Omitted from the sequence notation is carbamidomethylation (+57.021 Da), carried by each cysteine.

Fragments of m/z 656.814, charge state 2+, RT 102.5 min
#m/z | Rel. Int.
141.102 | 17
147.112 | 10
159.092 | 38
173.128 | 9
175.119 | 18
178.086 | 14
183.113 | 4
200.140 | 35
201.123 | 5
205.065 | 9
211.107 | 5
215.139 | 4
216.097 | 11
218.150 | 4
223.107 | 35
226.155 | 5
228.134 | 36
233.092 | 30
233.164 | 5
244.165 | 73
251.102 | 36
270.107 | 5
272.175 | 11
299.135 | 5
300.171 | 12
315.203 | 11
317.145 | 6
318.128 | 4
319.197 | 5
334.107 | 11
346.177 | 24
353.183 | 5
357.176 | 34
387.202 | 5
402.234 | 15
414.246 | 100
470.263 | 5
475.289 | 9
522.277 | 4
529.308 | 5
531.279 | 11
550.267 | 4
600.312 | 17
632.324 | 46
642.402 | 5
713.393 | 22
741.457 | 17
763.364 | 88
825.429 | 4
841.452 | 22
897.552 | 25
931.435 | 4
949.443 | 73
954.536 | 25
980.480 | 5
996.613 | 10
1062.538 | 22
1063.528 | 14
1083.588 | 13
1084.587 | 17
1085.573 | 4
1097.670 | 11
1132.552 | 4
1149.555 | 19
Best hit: YSLWMTESAPK (99%)
Calculated monoisotopic mass: 1311.6169 Da
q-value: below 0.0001
From protein: Polyketide cyclase (B9G79_09465, A0A1Z3N8L1)
Taxon: Bdellovibrio bacteriovorus
Measured neutral mass: 1311.613 Da
Order not fixed by the main ion series: none
Peak annotations:
ion	m/z
y1 +K	147.112
y2 +P	244.165
y3 +A	315.203
y4 +S	402.234
y5 +E	531.279
y6 +T	632.324
y7 +M	763.364
y8 +W	949.443
y10 +SL	1149.555
b2 +YS	251.102
b4 +LW	550.267
y2-H2O	226.155
y8-H2O	931.435
b2-H2O	233.092
b3-H2O	346.177
a2	223.107
internal-SL-CO	173.128
internal-SL-H2O	183.113
internal-SL	201.123
internal-LW-CO	272.175
internal-LW	300.171
internal-WM	318.128
internal-SLW	387.202
imm. W	159.092
Another precursor seems to contribute: NLELQLADPAAR [z=2] - y1 175.119, b2 228.134, b3 357.176, y4 414.246, b4 470.263, y6 600.312, y7 713.393, y8 841.452, y9 954.536

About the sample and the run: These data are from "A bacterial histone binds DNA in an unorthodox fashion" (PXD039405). The sample: organism: Bdellovibrio bacteriovorus; material: cells; extract: whole cell extract; method: Q Exactive, HCD, 120 min gradient. enzyme=trypsin. Precursor fragmentation: HCD.